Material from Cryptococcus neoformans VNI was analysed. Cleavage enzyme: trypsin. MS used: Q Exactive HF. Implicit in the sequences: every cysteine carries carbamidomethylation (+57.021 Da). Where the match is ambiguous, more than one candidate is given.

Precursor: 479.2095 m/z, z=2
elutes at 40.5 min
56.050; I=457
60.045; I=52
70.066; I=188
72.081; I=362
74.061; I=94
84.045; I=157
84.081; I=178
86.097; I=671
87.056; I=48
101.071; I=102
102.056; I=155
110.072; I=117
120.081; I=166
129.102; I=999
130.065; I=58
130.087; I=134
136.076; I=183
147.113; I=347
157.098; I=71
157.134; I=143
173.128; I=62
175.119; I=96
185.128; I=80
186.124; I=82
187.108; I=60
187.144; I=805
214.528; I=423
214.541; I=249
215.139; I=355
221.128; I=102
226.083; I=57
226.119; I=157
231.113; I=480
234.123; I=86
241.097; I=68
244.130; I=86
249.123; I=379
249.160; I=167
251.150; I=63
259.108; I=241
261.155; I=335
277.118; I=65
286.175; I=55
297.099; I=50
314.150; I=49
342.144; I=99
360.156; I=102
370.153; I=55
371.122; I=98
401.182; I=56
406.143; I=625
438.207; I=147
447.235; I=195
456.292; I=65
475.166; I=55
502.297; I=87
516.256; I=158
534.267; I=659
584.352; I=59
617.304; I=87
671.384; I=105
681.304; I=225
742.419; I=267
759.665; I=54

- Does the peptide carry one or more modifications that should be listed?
  Yes, as follows: oxidation on M3.

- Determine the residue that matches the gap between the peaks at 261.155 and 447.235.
  Here the gap is 186.080, a match for tryptophan (W) with its residue mass of 186.079.

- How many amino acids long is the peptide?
  7 residues in total.

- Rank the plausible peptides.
  EFM(+15.99)SWNK (very high, 99%)

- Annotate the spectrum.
  60.045 -> imm S | 84.045 -> imm E-H2O | 84.081 -> imm K-NH3 | 87.056 -> imm N | 102.056 -> a1+ | 120.081 -> imm F | 129.102 -> y1-H2O+ | 130.087 -> y1-NH3+ | 147.113 -> y1+ | 244.130 -> y2-NH3+ | 249.123 -> a2+ | 259.108 -> b2-H2O+ | 261.155 -> y2+ | 277.118 -> b2+ | 360.156 -> b3-CH4SO+ | 406.143 -> b3-H2O+ | 447.235 -> y3+ | 516.256 -> y4-H2O+ | 534.267 -> y4+ | 617.304 -> y5-CH4SO+ | 681.304 -> y5+
Likely also present: TLASGAPLAR/2 at m/z 478.78, with 175.119 -> y1+ | 215.139 -> b2+ | 286.175 -> b3+ | 456.292 -> y4+ | 584.352 -> y6+ | 671.384 -> y7+ | 742.419 -> y8+